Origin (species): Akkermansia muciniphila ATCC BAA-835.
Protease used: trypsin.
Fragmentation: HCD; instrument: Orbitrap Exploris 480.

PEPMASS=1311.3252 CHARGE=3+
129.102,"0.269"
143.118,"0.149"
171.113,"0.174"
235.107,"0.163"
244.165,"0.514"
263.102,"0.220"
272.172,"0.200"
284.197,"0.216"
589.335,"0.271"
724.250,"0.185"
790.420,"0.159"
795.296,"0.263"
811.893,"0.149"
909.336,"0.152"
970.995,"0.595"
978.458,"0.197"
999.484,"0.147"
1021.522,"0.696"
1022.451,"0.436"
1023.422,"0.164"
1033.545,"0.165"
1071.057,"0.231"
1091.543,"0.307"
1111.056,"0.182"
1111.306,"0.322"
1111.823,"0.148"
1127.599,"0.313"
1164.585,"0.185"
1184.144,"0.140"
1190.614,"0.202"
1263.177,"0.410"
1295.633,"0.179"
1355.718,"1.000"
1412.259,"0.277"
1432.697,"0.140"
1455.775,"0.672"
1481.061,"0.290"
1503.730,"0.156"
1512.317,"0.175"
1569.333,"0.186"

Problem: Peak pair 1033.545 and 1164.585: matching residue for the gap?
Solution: They sit 131.040 apart, and that matches methionine (M) (residue mass 131.040).

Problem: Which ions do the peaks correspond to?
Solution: 272.17 y2 +PR, 790.42 y7, 1033.55 y10 +SGV, 1164.59 y11 +M, 1295.63 y12 +M, 1432.70 y13 +H, 1503.73 y14 +A, 971.00 y18^2, 1021.52 y19^2 +T, 1071.06 y20^2 +V, 1127.60 y21^2 +L, 1184.14 y22^2 +L, 1263.18 y24^2 +GT, 1355.72 y26^2 +GQ, 1412.26 y27^2 +I, 1455.78 y28^2 +S, 1512.32 y29^2 +L, 1569.33 y30^2 +N, 263.10 b2 +DF, 724.25 b7, 795.30 b8 +A, 909.34 b9 +N, 235.11 a2, 143.12 int IG-CO, 171.11 int IG

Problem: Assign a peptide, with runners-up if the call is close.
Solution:
1. DFMSGDAANLSIGQGTLLVTPLQVAHMMSGVANGYLPR (confidence 0.99)